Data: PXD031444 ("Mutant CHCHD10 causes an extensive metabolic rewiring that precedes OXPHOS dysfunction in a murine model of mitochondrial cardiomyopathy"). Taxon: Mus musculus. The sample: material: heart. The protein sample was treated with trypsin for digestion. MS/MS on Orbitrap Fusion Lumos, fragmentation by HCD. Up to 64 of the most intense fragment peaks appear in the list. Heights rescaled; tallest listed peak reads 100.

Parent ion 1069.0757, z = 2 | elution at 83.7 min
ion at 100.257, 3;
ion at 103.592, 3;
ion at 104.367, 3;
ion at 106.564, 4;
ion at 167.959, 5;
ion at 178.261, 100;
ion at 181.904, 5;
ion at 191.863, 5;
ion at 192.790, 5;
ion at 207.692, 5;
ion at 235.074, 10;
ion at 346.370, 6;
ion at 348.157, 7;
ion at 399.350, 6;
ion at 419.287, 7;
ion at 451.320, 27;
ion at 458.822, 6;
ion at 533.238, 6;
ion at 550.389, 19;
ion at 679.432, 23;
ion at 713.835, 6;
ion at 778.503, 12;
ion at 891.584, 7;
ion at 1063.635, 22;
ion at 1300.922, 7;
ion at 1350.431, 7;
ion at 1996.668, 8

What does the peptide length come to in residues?
A total of 17 residues.

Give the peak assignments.
235.07: b2 | 348.16: b3 | 451.32: y1 | 533.24: b5 | 550.39: y2 | 679.43: y3 | 778.50: y4 | 891.58: y5 | 1063.64: y7

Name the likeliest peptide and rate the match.
M[+15.9949]SINAEDVVVGDLVEVK[+304.2071], 99%

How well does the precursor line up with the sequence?
The mass error is +2.8 ppm, as the calculated m/z is 1069.0727.

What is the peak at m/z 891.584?
Ion: y5. m/z: 891.584. Corresponds to the last 5 residues (LVEVK), charge 1+.